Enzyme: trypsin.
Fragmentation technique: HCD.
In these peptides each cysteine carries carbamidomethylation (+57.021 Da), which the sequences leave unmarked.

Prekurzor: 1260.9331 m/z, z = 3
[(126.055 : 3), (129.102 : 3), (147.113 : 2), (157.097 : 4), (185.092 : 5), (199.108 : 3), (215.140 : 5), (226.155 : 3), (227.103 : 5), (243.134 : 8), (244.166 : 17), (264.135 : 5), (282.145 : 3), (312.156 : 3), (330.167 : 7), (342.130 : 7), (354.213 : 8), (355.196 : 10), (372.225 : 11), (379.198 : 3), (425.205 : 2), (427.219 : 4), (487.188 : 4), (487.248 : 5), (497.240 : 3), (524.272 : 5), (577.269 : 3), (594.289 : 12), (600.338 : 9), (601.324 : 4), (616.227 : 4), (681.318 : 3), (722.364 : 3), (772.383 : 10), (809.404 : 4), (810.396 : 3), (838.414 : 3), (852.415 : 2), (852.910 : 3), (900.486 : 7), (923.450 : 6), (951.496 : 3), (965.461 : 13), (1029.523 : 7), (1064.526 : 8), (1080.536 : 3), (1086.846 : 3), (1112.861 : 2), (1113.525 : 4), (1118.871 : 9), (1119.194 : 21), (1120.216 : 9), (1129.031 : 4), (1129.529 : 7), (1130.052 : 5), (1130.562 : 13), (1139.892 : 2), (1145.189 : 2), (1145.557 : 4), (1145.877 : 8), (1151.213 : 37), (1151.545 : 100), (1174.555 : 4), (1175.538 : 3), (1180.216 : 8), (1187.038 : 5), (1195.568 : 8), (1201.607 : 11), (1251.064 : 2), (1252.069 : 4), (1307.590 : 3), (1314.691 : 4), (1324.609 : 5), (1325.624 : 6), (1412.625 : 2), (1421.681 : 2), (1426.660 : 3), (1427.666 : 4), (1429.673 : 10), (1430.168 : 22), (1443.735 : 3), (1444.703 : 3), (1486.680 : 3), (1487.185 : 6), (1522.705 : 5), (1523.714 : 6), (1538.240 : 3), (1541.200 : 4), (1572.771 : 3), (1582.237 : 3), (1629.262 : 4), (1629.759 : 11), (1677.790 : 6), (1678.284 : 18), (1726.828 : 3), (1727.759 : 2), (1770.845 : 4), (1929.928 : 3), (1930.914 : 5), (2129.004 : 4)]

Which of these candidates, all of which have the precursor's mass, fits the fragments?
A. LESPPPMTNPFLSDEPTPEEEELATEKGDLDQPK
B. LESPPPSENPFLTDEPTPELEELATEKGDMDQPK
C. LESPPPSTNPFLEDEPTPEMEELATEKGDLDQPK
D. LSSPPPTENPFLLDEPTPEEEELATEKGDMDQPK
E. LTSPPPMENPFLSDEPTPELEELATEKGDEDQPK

Candidate C. Match counts for b and y ions: 21 for A, 17 for B, 30 for C, 11 for D and 6 for E.

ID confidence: 0.99
Assignments: [(147.113, "y1"), (244.166, "y2"), (372.225, "y3"), (487.248, "y4"), (600.338, "y5"), (772.383, "y7"), (900.486, "y8"), (1029.523, "y9"), (1130.562, "y10"), (1201.607, "y11"), (1314.691, "y12"), (1443.735, "y13"), (722.364, "y13++"), (1572.771, "y14"), (852.415, "y15++"), (1929.928, "y17"), (965.461, "y17++"), (1064.526, "y19++"), (1129.031, "y20++"), (1251.064, "y22++"), (1429.673, "y25++"), (1486.680, "y26++"), (1629.262, "y29++"), (1677.790, "y30++"), (1151.213, "y31+++"), (1180.216, "y32+++"), (243.134, "b2"), (330.167, "b3"), (427.219, "b4"), (524.272, "b5"), (809.404, "b8"), (923.450, "b9"), (129.102, "y1-H2O"), (226.155, "y2-H2O"), (354.213, "y3-H2O"), (355.196, "y3-NH3"), (312.156, "b3-H2O"), (1930.914, "b18-H2O"), (1582.237, "b29-H2O++"), (215.140, "a2"), (264.135, "internal-SPP-H2O"), (282.145, "internal-SPP"), (342.130, "internal-DEP"), (379.198, "internal-SPPP"), (425.205, "internal-EPTP"), (487.188, "internal-PEME"), (497.240, "internal-PPSTN"), (594.289, "internal-PPPSTN"), (616.227, "internal-PEMEE"), (852.910, "y15++ M+1"), (1129.529, "y20++ M+1"), (1151.545, "y31+++ M+1"), (1430.168, "y25++ M+1"), (1487.185, "y26++ M+1"), (1629.759, "y29++ M+1"), (1678.284, "y30++ M+1")]